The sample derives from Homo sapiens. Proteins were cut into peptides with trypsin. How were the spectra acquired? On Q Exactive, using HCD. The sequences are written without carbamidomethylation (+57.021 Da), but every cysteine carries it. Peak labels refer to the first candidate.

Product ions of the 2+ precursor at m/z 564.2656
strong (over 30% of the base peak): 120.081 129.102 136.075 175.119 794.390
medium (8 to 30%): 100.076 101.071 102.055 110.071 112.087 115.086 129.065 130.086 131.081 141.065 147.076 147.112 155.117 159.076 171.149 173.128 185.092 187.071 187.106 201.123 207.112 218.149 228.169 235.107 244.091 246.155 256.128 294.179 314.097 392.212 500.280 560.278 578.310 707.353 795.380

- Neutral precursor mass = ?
  The neutral mass is 1126.517 Da, from (m/z − 1.00728) × 2.

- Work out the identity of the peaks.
  120.081 immonium F
129.102 y1-H2O
794.390 y8
147.112 y1
187.071 b2
707.353 y7
159.076 a2
130.086 y1-NH3
578.310 y6
392.212 y4
102.055 immonium E

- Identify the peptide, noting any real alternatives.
  ADFSESVSGTK 0.99

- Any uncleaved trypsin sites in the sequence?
  Zero missed sites.

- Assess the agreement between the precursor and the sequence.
  Calculated m/z: 564.2644; error: +2.1 ppm.